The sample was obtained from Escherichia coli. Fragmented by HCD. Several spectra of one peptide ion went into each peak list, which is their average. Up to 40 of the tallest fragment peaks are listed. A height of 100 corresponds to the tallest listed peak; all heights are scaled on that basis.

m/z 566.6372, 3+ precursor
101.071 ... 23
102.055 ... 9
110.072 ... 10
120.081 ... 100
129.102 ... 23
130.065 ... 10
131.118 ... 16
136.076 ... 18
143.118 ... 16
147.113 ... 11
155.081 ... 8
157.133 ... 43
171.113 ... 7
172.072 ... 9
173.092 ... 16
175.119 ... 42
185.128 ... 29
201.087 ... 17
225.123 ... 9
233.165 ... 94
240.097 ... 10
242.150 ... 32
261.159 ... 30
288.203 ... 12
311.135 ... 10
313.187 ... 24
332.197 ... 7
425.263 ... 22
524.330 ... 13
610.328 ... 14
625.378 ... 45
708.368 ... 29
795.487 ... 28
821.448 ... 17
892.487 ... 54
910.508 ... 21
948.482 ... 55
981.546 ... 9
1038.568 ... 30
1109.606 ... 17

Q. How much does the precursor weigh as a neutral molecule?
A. Mass (neutral) 1696.890 Da, computed as (m/z − 1.00728) × 3.

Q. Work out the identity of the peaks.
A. 101.071 is imm. Q; 102.055 is imm. E; 110.072 is imm. H; 120.081 is imm. F; 143.118 is int(GI-CO); 157.133 is int(IA-CO); 171.113 is int(GI); 173.092 is int(AE-CO); 175.119 is y1; 185.128 is int(IA); 201.087 is int(AE); 233.165 is a2; 261.159 is b2; 288.203 is y2; 332.197 is b3; 425.263 is y3; 524.330 is y4; 610.328 is y12-H2O++; 625.378 is y5; 795.487 is y7; 910.508 is y8; 981.546 is y9; 1038.568 is y10; 1109.606 is y11

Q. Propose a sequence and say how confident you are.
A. FIAEQAGADGITVHLR
Confidence: 0.99

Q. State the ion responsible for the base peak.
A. m/z: 120.081 | Ion: imm. F | Description: the immonium ion of phenylalanine

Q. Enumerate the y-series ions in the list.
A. y1, y2, y3, y4, y5, y7, y8, y9, y10 and y11.

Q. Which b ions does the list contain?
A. b2 and b3.